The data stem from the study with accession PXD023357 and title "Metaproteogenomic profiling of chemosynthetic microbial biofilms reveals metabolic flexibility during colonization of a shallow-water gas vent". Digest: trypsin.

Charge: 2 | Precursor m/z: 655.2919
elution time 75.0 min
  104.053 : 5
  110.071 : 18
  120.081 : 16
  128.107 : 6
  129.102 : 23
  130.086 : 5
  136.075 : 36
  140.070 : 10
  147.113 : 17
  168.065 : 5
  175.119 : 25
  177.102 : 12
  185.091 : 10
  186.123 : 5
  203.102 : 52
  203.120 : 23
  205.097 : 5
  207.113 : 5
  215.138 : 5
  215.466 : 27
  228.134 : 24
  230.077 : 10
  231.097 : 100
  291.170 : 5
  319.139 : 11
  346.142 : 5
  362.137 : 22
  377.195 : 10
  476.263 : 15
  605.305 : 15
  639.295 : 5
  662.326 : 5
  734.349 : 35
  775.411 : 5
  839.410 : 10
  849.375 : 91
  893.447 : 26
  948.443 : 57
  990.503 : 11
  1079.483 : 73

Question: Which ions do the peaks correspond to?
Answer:
175.119: y1 +R
377.195: y3 +AM
476.263: y4 +V
605.305: y5 +E
734.349: y6 +E
849.375: y7 +D
948.443: y8 +V
1079.483: y9 +M
231.097: b2 +TE
362.137: b3 +M
203.102: a2
346.142: int. MVD
104.053: imm. M

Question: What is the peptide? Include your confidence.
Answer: TEMVDEEVAMR (0.99)